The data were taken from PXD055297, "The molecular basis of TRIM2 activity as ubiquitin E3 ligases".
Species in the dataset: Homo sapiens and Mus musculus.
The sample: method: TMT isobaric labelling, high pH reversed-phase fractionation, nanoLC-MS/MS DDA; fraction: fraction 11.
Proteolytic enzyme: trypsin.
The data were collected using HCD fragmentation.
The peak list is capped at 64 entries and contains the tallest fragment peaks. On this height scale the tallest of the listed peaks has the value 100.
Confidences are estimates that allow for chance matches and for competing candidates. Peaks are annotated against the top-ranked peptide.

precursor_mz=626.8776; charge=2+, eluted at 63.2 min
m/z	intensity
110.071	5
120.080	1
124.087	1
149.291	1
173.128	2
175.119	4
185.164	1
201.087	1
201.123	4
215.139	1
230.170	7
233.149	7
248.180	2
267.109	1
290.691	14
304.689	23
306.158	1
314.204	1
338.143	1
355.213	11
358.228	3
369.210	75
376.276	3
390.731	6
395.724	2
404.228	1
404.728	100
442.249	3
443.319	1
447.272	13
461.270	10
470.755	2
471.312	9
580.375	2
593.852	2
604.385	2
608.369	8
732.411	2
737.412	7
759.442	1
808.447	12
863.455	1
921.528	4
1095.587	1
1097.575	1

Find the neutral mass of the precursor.
Result 1251.741 Da; calc: (m/z − 1.00728) × 2.

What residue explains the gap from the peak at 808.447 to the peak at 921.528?
A residue mass of 113.084, that of leucine or isoleucine (L/I), matches the observed gap of 113.081.

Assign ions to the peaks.
233.149 y2, 358.228 b1, 471.312 b2, 608.369 b3, 737.412 b4, 369.210 b4²⁺, 808.447 b5, 404.728 b5²⁺, 921.528 b6, 461.270 b6²⁺, 215.139 y2-H2O, 314.204 y3-H2O, 395.724 b5-H2O²⁺, 443.319 a2, 580.375 a3, 173.128 int(VT-CO), 201.087 int(EA), 201.123 int(VT), 267.109 int(HE), 338.143 int(HEA), 110.071 H immonium, 230.170 whole tag

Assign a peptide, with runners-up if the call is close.
[TMT6plex]-QLHEAIVTL
Reliability: firm
Next best: nothing close

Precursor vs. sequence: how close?
Compared with the calculated m/z (626.8768), the error amounts to +1.3 ppm.

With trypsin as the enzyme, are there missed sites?
None present.

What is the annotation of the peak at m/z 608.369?
The identity of the m/z 608.369 peak is b3: the first 3 residues (QLH), charge 1+.

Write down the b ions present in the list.
b1, b2, b3, b4, b5 and b6.